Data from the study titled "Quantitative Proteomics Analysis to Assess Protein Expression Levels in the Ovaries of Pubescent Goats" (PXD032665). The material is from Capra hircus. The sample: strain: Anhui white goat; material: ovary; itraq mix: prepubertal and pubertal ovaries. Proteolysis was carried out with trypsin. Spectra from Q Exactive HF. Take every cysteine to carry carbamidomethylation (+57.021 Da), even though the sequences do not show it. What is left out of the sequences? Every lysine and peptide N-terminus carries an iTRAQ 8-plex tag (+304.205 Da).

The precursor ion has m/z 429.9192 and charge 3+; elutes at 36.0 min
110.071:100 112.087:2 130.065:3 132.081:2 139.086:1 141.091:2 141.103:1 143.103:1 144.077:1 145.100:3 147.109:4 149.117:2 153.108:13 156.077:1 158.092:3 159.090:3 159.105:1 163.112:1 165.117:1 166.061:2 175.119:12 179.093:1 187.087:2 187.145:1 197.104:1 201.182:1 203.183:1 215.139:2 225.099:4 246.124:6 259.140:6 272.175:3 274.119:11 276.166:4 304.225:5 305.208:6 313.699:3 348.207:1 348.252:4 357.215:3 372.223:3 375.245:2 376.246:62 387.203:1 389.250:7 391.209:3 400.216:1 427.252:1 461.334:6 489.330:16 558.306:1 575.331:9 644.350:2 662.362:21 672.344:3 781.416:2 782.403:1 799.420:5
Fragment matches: 110.071 [imm H]; 376.246 [b1]; 662.362 [y5]; 489.330 [b2]; 175.119 [y1]; 274.119 [int SW]; 575.331 [y4]; 389.250 [y3]; 246.124 [int SW-CO]; 259.140 [y2-NH3]; 461.334 [a2]; 799.420 [y6]; 348.252 [a1]; 276.166 [y2]; 225.099 [int HS]; 159.090 [imm W]; 158.092 [y1-NH3]; 372.223 [y3-NH3]; 313.699 [b3(2+)]; 391.209 [y6-H2O(2+)]; 357.215 [b4(2+)]; 644.350 [y5-H2O]; 112.087 [imm R-NH3]; 781.416 [y6-H2O]; 215.139 [int LT]; 387.203 [int SWL]; 348.207 [b4-H2O(2+)]; 197.104 [int HS-CO]; 400.216 [y6(2+)]; 187.145 [int LT-CO]; 558.306 [y4-NH3]
Best match: AIHSWLTR
Reliability: almost certain, 99%
Modified residues: only the fixed ones
Elemental formula: C52[13C]7H94N17[15N]O14
Precursor error: -3.4 ppm
Share of listed intensity explained: 82%
Cleavages seen: 7 of 7
Residues whose order the peaks leave open: none